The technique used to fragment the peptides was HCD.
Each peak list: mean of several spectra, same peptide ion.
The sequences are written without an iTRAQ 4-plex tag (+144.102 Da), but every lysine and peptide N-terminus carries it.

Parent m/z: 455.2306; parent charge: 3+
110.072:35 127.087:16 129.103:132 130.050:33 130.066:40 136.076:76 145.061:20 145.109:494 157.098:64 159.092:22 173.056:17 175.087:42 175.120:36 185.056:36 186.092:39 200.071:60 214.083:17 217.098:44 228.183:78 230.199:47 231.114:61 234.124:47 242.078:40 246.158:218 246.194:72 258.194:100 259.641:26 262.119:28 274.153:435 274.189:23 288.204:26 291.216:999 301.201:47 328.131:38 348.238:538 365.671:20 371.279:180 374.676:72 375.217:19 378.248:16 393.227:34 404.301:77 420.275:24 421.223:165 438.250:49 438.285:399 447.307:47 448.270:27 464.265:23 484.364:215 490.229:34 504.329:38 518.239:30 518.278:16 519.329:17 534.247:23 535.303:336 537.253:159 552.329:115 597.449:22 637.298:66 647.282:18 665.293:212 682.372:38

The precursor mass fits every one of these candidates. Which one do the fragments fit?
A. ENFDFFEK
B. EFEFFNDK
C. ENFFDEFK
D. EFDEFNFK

Choice D (EFDEFNFK).

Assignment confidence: 99%
Labelled peaks: {"291.216": "y1", "438.285": "y2", "552.329": "y3", "274.153": "b1", "421.223": "b2", "665.293": "b4", "274.189": "y1-NH3", "420.275": "y2-H2O", "535.303": "y3-NH3", "682.372": "y4-NH3", "537.253": "y7-NH3++", "518.239": "b3-H2O", "647.282": "b4-H2O", "246.158": "a1", "393.227": "a2", "637.298": "a4", "234.124": "int(FN-CO)", "262.119": "int(FN)", "145.109": "cleaved tag"}